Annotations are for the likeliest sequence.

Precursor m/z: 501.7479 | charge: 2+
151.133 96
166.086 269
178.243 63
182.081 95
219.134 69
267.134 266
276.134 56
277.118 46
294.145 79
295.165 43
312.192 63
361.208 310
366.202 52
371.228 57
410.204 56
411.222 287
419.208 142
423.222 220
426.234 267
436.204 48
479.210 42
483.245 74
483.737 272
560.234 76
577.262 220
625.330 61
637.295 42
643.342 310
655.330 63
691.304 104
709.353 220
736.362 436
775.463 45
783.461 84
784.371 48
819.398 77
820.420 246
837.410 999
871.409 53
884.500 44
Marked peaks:
166.09  y1+ +F
294.15  y2+ +Q
577.26  y5+ +PGE
691.30  y6+ +N
312.19  b3+ +LPT
426.23  b4+ +N
709.35  b7+ +PGE
837.41  b8+ +Q
276.13  y2-H2O+
277.12  y2-NH3+
560.23  y5-NH3+
819.40  b8-H2O+
410.20  internal PTNP
Proposed peptide: LPTNPGEQF (secure)
Modified residues: none
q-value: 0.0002
Protein match: Intraflagellar transport protein 57 homolog (IFT57, Q9NWB7)
Position in protein: 76-84

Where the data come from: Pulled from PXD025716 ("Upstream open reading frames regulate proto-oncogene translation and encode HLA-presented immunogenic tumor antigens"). Sample source (organism): Homo sapiens. Sample conditions: material: CD34-enriched hematopoietic progenitor cells from mobilized blood; clinical group: benign (no hematological malignancy); extract: HLA class I peptides (W6/32 immunoaffinity); method: nano-LC-MS/MS, Orbitrap Fusion Lumos, CID, positive. Protease treatment was omitted before the peptides were measured. Fragmentation = CID.